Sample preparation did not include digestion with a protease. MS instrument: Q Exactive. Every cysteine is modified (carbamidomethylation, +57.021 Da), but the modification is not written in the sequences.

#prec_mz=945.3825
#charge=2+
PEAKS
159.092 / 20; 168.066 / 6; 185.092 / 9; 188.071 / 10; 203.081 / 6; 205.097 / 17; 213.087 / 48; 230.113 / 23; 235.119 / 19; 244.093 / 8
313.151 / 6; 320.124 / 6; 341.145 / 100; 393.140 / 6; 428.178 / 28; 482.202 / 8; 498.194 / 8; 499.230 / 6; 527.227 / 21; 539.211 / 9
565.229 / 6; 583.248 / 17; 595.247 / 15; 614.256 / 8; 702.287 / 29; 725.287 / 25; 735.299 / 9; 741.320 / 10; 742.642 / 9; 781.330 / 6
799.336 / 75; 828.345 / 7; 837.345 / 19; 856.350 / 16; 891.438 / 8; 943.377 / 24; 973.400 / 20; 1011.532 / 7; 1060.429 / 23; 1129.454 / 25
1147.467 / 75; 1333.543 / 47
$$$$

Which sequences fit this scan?
ESPDQWSSSSPHSASDW
Reliability: very high, 99%
Alternative assignments: nothing close

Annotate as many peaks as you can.
205.097: y1
320.124: y2
565.229: y5
702.287: y6
799.336: y7
973.400: y9
1060.429: y10
1147.467: y11
1333.543: y12
837.345: y15^2+
781.330: y7-H2O
1129.454: y11-H2O
828.345: y15-H2O^2+
539.211: b5-H2O
725.287: b6-H2O
185.092: internal SP
213.087: internal PD
235.119: internal PH
244.093: internal DQ
341.145: internal PDQ
428.178: internal SPDQ
527.227: internal PDQW
595.247: internal PHSASD
614.256: internal PDQWS
159.092: imm(W)

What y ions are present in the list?
y1, y2, y5, y6, y7, y9, y10, y11, y12 and y15.

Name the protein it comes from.
Neurogenic locus notch homolog protein 2 (Notch2, O35516, Mus musculus), residues 2422 to 2438.